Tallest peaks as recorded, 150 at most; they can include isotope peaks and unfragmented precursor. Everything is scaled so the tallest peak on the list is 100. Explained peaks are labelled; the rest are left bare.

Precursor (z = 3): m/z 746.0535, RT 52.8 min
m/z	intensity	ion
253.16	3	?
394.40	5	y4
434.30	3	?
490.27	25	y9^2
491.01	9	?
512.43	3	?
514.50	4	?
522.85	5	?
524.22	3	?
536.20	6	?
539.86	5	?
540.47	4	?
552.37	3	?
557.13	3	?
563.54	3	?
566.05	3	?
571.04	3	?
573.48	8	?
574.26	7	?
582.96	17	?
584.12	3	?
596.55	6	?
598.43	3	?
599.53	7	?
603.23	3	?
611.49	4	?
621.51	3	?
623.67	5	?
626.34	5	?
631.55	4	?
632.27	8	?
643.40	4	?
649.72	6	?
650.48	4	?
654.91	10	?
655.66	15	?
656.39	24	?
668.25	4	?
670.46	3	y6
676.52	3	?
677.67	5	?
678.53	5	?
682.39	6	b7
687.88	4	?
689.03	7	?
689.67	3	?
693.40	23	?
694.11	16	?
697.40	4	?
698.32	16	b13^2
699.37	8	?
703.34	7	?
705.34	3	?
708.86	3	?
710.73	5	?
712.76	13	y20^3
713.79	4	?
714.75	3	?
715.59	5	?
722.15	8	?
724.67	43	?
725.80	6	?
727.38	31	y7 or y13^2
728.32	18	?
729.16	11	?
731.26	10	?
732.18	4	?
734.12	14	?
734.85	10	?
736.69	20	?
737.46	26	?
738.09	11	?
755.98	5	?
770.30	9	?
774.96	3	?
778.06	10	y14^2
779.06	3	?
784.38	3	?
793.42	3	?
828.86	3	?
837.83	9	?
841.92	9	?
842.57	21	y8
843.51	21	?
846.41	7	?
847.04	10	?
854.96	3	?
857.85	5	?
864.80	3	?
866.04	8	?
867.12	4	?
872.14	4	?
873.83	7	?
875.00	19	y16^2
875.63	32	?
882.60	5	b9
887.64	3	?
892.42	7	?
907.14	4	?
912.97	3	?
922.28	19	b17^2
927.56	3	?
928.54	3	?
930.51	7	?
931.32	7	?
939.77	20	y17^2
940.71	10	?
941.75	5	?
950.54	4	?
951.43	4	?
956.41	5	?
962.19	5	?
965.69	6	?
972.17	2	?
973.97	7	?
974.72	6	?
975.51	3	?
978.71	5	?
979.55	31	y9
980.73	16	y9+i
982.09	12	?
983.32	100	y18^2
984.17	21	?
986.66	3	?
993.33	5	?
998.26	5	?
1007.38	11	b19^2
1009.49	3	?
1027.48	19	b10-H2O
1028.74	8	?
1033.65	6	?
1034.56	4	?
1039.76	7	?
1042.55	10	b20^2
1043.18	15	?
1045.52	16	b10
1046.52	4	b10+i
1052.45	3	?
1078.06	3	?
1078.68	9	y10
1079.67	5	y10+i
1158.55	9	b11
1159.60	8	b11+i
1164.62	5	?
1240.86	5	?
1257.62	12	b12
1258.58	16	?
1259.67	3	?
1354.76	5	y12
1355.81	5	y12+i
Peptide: TGISEGHTVYIVHDGFEGLAK[Label:13C(6)]
Match confidence: near certain, 99%
Mods: a heavy SILAC label on K21
Formula: C94[13C]6H152N26O32
Theoretical neutral mass: 2235.1267 Da
Intensity explained: 34%
Bond coverage: 14 of 20
From protein: ATP-dependent 6-phosphofructokinase, liver type (Pfkl, P12382)
Protein positions: 424-444
Species: Mus musculus
Neutral mass: 2235.139 Da

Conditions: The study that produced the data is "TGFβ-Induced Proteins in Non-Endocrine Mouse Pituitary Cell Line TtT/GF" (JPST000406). The sample was taken from Mus musculus. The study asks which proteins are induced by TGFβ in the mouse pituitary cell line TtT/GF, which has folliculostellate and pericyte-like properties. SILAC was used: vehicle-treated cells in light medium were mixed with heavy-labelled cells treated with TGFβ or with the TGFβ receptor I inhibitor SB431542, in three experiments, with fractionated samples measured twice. Experimental condition: strain: TtT/GF; material: cultured cells; silac mix: vehicle (light) and TGFβ (heavy); fraction: fraction 8. Protein digestion was performed with trypsin. Measured on LTQ Orbitrap. Expect fragment mass errors of up to 0.5 m/z.